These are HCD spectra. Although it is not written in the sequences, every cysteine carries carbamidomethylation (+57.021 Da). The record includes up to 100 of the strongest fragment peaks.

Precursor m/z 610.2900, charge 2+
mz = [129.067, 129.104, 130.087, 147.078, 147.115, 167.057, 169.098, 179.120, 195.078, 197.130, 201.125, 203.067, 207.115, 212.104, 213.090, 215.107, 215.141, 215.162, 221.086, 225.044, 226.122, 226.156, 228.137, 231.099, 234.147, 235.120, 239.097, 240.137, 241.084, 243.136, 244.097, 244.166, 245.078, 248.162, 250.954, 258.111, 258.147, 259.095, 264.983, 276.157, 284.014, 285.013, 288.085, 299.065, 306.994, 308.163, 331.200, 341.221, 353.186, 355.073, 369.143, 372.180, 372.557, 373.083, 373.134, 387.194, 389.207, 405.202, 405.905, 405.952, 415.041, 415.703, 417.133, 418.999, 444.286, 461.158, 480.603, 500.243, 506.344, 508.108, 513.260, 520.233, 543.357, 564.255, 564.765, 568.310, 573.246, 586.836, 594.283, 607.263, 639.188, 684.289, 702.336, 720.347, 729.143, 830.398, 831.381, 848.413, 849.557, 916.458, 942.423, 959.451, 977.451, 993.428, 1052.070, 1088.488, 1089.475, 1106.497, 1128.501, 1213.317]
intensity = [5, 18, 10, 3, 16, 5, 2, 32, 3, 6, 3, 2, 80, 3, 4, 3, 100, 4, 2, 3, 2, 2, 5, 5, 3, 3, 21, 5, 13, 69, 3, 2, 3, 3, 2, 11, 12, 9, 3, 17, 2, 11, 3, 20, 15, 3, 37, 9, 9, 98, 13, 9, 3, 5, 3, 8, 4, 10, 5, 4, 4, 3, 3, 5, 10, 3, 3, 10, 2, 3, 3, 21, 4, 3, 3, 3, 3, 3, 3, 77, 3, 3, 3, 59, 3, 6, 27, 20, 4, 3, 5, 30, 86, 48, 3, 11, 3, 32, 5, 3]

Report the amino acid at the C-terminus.
Lysine, symbol K.

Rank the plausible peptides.
1) LEEQLSDEEK [0.99]

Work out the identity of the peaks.
129.104 y1-H2O | 130.087 y1-NH3 | 147.115 y1 | 201.125 internal-LS | 203.067 internal-SD | 215.141 a2 | 231.099 internal-EE-CO | 241.084 internal-EE-H2O | 243.136 b2 | 245.078 internal-DE | 258.111 internal-EQ | 258.147 y2-H2O | 259.095 internal-EE | 276.157 y2 | 372.180 b3 | 387.194 y3-H2O | 405.202 y3 | 415.703 y7-H2O^2 | 461.158 internal-SDEE | 500.243 b4 | 520.233 y4 | 607.263 y5 | 702.336 y6-H2O | 720.347 y6 | 830.398 y7-H2O | 831.381 y7-NH3 | 848.413 y7 | 959.451 y8-H2O | 977.451 y8 | 1088.488 y9-H2O | 1089.475 y9-NH3 | 1106.497 y9

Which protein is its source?
F-actin-capping protein subunit alpha-2 (CAPZA2, P47755), residues 4 to 13.

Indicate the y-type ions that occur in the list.
y1, y2, y3, y4, y5, y6, y7, y8 and y9.

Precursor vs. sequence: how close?
Against the calculated m/z of 610.2881, the error is +3.2 ppm.